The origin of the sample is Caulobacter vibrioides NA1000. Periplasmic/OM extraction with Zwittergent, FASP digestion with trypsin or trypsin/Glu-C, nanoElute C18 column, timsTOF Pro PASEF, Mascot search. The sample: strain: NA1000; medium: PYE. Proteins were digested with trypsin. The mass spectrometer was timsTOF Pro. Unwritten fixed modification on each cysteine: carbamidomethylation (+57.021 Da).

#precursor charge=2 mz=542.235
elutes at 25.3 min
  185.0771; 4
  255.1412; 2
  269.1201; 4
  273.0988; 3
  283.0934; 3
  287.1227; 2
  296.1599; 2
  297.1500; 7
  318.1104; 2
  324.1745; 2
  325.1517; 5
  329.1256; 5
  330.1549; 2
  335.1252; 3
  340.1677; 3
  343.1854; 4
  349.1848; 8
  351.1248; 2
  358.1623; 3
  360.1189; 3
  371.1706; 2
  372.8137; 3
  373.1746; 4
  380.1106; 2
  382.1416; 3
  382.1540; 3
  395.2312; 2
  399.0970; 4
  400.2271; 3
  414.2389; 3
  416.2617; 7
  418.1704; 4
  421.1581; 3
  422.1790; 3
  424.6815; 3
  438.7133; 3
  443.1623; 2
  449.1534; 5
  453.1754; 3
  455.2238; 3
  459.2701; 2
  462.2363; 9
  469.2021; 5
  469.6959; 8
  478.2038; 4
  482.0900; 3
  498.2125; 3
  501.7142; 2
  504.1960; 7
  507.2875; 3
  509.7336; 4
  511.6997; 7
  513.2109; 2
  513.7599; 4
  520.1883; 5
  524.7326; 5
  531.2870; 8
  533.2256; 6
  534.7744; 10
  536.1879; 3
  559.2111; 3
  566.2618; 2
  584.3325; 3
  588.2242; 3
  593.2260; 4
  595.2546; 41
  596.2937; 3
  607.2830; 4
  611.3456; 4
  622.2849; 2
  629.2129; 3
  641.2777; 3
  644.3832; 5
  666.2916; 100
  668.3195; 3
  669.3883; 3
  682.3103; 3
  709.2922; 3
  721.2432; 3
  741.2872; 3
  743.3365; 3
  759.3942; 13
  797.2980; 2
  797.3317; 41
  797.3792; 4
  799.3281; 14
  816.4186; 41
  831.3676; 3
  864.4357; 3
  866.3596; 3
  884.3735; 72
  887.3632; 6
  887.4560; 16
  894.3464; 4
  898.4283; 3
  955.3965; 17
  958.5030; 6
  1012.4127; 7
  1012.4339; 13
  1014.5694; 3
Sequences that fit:
* AGASMADMMAK | 99%
Monoisotopic mass: 1082.4559 Da
Bonds covered: 7 of 10
Organism: Caulobacter vibrioides
Neutral mass: 1082.455 Da
Peptide ends: one end was not made by the enzyme
Order taken from the database: D7-M8, M9-K11
Explained peaks:
269.1201,b4-H2O
318.1104,MAD internal
349.1848,y3
418.1704,b5
449.1534,MADM internal
469.2021,y9-H2O++
469.6959,y9-NH3++
478.2038,y9++
533.2256,parent-H2O++
595.2546,y5
666.2916,y6
797.3317,y7
866.3596,y8-H2O
884.3735,y8
955.3965,y9
1012.4339,y10